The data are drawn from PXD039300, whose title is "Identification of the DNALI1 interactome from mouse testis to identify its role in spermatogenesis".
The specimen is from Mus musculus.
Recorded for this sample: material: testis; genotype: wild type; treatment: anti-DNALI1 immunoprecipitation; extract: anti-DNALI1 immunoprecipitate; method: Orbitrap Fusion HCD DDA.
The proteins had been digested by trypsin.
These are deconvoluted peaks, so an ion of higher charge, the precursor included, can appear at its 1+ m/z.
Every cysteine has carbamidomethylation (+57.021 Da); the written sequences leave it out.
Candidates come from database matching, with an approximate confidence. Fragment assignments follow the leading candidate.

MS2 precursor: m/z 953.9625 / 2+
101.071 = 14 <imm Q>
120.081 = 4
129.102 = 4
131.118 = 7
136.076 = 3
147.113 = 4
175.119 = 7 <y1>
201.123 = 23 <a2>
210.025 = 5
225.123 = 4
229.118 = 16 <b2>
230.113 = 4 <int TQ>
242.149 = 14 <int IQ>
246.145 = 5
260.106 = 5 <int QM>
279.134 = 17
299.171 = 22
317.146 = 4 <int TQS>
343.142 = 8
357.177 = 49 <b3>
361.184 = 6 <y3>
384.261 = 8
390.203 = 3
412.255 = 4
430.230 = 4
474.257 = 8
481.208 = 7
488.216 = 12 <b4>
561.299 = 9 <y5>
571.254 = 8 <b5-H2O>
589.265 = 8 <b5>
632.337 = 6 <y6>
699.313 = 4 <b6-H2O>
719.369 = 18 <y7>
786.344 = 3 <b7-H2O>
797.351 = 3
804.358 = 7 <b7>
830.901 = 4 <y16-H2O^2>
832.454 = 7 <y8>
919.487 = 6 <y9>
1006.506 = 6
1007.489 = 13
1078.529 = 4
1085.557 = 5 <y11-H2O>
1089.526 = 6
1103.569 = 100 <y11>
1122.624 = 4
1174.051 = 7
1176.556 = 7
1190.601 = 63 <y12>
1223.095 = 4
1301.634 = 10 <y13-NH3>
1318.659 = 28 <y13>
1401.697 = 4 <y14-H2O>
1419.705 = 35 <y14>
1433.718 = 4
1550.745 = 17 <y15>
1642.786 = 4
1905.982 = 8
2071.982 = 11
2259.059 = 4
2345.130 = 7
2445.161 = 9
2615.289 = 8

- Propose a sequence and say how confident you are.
  DIQMTQSPSSLSASLGER (0.99)